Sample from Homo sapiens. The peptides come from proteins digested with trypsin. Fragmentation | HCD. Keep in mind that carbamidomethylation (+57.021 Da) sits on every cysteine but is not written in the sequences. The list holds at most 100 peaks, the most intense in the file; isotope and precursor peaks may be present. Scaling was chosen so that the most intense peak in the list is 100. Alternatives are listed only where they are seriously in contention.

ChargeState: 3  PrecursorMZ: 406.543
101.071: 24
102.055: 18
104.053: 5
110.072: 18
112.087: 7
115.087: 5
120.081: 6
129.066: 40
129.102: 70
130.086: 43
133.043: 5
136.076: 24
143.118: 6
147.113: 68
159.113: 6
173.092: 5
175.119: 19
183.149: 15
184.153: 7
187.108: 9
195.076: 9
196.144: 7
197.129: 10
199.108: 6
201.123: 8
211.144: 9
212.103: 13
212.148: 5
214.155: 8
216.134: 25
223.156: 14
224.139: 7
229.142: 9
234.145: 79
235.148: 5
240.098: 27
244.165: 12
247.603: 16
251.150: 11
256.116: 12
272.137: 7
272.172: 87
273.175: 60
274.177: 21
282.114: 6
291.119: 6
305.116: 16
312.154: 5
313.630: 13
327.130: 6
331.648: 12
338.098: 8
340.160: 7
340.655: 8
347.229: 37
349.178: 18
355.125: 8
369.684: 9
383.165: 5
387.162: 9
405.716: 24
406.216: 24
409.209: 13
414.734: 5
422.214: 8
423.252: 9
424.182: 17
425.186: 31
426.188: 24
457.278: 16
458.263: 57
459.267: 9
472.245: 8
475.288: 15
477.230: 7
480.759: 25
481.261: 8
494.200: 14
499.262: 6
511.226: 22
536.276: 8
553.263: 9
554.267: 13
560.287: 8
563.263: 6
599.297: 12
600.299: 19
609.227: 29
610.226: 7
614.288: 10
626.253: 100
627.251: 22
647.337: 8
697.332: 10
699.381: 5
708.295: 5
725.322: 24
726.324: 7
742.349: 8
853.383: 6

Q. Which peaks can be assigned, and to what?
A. 101.07 -> Q immonium | 102.06 -> a1 | 112.09 -> R-NH3 immonium | 129.10 -> y1-H2O | 130.09 -> y1-NH3 | 147.11 -> y1 | 201.12 -> int. LS | 216.13 -> y2-H2O | 229.14 -> y4-H2O^2+ | 234.15 -> y2 | 235.15 -> y2 M+1 | 240.10 -> b2-H2O | 256.12 -> b4-H2O^2+ | 272.14 -> int. DR | 313.63 -> b5-H2O^2+ | 347.23 -> y3 | 355.13 -> b3-H2O | 387.16 -> int. DRD | 414.73 -> y7-NH3^2+ | 457.28 -> y4-H2O | 458.26 -> y4-NH3 | 459.27 -> y4-NH3 M+1 | 472.25 -> y8-NH3^2+ | 475.29 -> y4 | 480.76 -> y8^2+ | 481.26 -> y8^2+ M+1 | 499.26 -> int. RDVQ | 511.23 -> b4-H2O | 536.28 -> y9-NH3^2+ | 626.25 -> b5-H2O | 627.25 -> b5-H2O M+1 | 725.32 -> b6-H2O | 726.32 -> b6-H2O M+1 | 853.38 -> b7-H2O

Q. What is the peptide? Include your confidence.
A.
* EQDRDVQLSK, probability 99%

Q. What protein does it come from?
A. tRNA 2'-phosphotransferase 1 (TRPT1, Q86TN4), residues 24 to 33.

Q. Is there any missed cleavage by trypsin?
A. 1, located after R4.

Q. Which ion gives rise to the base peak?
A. m/z 626.253 is assigned as b5-H2O, that is, the first 5 residues (EQDRD), charge 1+ after loss of water.